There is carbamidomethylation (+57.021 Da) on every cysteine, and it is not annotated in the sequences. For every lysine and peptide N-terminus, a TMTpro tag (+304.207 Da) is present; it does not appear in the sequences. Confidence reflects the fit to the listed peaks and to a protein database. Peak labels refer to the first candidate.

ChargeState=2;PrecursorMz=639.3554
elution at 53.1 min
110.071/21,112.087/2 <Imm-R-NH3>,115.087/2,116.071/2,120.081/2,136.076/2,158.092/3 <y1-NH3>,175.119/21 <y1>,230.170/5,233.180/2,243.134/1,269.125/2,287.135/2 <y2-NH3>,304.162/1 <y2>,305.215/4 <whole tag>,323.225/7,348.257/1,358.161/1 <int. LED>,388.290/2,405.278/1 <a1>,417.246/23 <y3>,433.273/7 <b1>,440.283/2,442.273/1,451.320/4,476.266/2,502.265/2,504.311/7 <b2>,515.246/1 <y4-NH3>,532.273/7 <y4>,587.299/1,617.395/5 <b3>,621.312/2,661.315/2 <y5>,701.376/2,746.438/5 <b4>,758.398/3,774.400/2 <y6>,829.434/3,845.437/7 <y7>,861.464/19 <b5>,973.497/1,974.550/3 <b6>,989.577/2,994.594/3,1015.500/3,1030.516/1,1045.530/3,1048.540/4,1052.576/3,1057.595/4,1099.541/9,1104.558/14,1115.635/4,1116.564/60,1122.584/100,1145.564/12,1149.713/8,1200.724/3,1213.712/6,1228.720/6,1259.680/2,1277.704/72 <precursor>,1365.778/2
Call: QALEDLER (confidence 0.99)
Mods: only the fixed ones | Calculated monoisotopic mass: 1276.6948 Da | Mass error: +1.2 ppm | Matched intensity: 38% | Bonds covered: 7 of 7 | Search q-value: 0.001

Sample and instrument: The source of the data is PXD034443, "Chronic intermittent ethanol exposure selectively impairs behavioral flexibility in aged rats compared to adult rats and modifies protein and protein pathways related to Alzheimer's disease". Species of origin: Rattus norvegicus. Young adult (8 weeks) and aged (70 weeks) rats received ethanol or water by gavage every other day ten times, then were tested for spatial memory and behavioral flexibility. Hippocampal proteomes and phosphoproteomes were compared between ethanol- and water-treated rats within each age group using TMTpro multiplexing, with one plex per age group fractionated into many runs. Sample conditions: material: hippocampus; time: young adult (8 weeks old at start); tmt mix: ethanol gavage and water gavage rats; fraction: 11. Digest: trypsin. The instrument was Q Exactive HF.